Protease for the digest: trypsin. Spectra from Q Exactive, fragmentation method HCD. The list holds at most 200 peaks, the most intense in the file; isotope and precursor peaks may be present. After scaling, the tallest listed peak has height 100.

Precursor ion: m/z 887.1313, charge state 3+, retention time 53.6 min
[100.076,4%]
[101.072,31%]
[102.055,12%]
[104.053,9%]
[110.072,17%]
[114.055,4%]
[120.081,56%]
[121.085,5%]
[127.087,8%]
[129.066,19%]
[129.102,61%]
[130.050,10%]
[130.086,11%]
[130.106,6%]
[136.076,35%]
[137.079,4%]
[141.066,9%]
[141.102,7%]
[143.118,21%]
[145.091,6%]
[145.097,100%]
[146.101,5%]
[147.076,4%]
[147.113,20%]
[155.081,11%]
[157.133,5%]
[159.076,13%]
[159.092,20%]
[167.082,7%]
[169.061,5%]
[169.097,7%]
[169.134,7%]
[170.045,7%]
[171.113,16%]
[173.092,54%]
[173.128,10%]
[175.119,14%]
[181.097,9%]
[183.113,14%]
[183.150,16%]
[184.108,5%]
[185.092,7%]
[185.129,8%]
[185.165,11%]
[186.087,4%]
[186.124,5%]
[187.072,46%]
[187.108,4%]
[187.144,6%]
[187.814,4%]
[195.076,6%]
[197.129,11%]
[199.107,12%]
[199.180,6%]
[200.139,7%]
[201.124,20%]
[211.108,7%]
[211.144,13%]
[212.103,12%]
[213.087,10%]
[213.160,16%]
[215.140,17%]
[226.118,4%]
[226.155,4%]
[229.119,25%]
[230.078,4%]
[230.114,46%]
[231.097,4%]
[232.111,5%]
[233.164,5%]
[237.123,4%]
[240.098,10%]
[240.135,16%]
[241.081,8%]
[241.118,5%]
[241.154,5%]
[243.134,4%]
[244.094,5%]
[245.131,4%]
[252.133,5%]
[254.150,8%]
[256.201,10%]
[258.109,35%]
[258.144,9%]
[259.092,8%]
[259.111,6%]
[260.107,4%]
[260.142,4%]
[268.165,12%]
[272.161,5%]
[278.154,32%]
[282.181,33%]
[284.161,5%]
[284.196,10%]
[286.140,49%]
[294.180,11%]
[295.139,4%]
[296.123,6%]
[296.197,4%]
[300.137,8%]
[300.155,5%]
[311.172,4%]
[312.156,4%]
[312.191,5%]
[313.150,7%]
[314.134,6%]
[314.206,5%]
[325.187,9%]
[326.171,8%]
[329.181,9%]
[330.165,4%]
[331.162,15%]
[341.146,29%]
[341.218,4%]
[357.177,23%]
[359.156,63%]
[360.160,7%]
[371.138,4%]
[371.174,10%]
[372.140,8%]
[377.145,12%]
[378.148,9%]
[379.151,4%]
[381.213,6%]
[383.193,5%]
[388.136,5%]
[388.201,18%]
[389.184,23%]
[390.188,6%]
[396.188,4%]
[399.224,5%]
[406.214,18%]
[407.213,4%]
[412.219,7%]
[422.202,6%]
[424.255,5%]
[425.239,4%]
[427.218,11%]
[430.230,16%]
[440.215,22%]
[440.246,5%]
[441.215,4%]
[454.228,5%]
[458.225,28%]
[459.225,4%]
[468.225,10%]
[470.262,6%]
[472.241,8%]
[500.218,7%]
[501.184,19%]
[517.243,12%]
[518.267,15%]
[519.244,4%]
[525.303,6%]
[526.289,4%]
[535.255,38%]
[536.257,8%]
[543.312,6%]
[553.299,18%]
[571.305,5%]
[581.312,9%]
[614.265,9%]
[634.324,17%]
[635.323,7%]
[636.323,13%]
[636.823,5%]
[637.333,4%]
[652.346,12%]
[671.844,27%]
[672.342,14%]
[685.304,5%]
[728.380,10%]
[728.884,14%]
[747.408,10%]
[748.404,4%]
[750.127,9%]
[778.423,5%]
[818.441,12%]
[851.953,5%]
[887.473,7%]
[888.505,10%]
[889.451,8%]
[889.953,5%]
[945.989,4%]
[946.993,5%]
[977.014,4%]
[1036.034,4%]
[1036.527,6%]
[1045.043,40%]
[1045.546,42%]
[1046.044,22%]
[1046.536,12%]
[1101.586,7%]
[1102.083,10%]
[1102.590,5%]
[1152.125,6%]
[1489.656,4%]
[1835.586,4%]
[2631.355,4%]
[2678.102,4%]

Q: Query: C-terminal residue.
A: Residue: lysine (K).

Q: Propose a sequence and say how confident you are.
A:
* TAGEVLPTLSTNREQMLALVEQMK, very strong

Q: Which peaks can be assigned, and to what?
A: 147.113 [y1]; 278.154 [y2]; 406.214 [y3]; 535.255 [y4]; 634.324 [y5]; 747.408 [y6]; 818.441 [y7]; 889.451 [y15 2+]; 945.989 [y16 2+]; 1045.043 [y18 2+]; 1101.586 [y19 2+]; 173.092 [b2]; 230.114 [b3]; 359.156 [b4]; 458.225 [b5]; 571.305 [b6]; 129.102 [y1-H2O]; 130.086 [y1-NH3]; 260.142 [y2-H2O]; 388.201 [y3-H2O]; 389.184 [y3-NH3]; 517.243 [y4-H2O]; 1036.034 [y18-H2O 2+]; 155.081 [b2-H2O]; 212.103 [b3-H2O]; 341.146 [b4-H2O]; 440.215 [b5-H2O]; 553.299 [b6-H2O]; 145.097 [a2]; 331.162 [a4]; 430.230 [a5]; 543.312 [a6]; 240.098 [int(AGE-H2O)]; 258.109 [int(AGE)]; 284.196 [int(ALV)]; 286.140 [int(GEV)]; 294.180 [int(LPT-H2O)]; 312.191 [int(LPT)]; 357.177 [int(VEQ)]; 399.224 [int(GEVL)]; 470.262 [int(LVEQ)]; 101.072 [immonium Q]; 102.055 [immonium E]; 104.053 [immonium M]; 130.106 [y1-H2O iso1]; 146.101 [a2 iso1]; 259.111 [int(AGE) iso1]; 360.160 [b4 iso1]; 390.188 [y3-NH3 iso1]; 407.213 [y3 iso1]; 441.215 [b5-H2O iso1]; 459.225 [b5 iso1]; 536.257 [y4 iso1]; 635.323 [y5 iso1]; 748.404 [y6 iso1]; 889.953 [y15 2+ iso1]; 1036.527 [y18-H2O 2+ iso1]; 1045.546 [y18 2+ iso1]; 1046.044 [y18 2+ iso2]; 1102.083 [y19 2+ iso1]; 1102.590 [y19 2+ iso2]

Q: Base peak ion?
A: That peak, m/z 145.097, is a2: the first 2 residues (TA), charge 1+, minus CO.

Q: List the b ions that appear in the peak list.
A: b2, b3, b4, b5 and b6.

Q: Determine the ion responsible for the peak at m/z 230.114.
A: m/z 230.114 is identified as b3, representing the first 3 residues (TAG), charge 1+.